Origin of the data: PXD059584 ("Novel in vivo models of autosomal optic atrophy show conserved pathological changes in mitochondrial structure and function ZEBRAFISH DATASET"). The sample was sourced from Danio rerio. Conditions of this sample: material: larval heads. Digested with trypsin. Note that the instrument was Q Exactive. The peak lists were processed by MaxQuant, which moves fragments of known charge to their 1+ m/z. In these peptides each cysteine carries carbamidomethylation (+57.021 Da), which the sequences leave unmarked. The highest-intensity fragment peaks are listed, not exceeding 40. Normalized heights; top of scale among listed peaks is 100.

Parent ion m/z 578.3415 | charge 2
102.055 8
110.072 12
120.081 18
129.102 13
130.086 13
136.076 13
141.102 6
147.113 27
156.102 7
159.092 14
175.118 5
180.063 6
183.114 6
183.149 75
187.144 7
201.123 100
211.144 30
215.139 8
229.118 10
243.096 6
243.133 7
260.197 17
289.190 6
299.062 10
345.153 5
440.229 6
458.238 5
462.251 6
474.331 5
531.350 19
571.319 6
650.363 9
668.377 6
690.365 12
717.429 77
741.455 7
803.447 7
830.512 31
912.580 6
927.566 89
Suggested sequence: DIPLWGTLIK - 99%
Mods: none; Theoretical neutral mass: 1154.6699 Da; Precursor error: -1.3 ppm; Intensity explained: 76%; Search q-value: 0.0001; Protein: Lysophosphatidylcholine acyltransferase 1 (LOC101884921, A0AC58HIK4); Residues the ladder does not order: D1-I2, T7-L8
Fragment ions: y1-18 129.102, y1-17 130.086, y1 147.113, imm(W) 159.092, int. IP-28 183.149, int. TL-28 187.144, a2 201.123, int. IP 211.144, int. TL 215.139, b2 229.118, y2 260.197, int. WGT 345.153, int. LWGT 458.238, y4 474.331, y5 531.350, int. PLWGTL 668.377, y6 717.429, y7 830.512, y8 927.566